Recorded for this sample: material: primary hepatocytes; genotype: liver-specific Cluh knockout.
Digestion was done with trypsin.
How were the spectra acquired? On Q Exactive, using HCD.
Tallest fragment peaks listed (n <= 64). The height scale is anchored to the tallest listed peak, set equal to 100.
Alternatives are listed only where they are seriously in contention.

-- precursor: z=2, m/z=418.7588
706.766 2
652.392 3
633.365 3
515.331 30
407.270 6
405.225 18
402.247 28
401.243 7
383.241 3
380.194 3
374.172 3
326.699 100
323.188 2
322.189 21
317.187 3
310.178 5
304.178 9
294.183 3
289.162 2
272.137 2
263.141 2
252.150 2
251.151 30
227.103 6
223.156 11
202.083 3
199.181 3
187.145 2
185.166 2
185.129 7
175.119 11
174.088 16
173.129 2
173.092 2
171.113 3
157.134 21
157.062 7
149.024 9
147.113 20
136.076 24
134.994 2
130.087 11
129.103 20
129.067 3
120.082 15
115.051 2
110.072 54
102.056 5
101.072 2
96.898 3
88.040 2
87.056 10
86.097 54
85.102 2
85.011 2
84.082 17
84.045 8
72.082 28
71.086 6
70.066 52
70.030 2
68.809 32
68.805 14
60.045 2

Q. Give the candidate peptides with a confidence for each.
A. ALHLLNR
How sure: high, 99%

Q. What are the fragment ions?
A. imm. L/I 86.097, imm. N 87.056, imm. H 110.072, a2 157.134, y1 175.119, b2 185.129, internal LH-CO 223.156, internal LH 251.151, y2-NH3 272.137, y2 289.162, b3-H2O 304.178, b3 322.189, b6-NH3++ 323.188, y5++ 326.699, y6++ 383.241, y3 402.247, y4 515.331, y5 652.392

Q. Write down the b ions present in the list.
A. b2 and b3.

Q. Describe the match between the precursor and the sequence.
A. Taking 418.7587 as the calculated m/z, the error equals +0.3 ppm.

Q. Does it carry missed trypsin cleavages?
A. It has none.

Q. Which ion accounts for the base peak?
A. What appears at m/z 326.699 is y5++, namely the last 5 residues (HLLNR), charge 2+.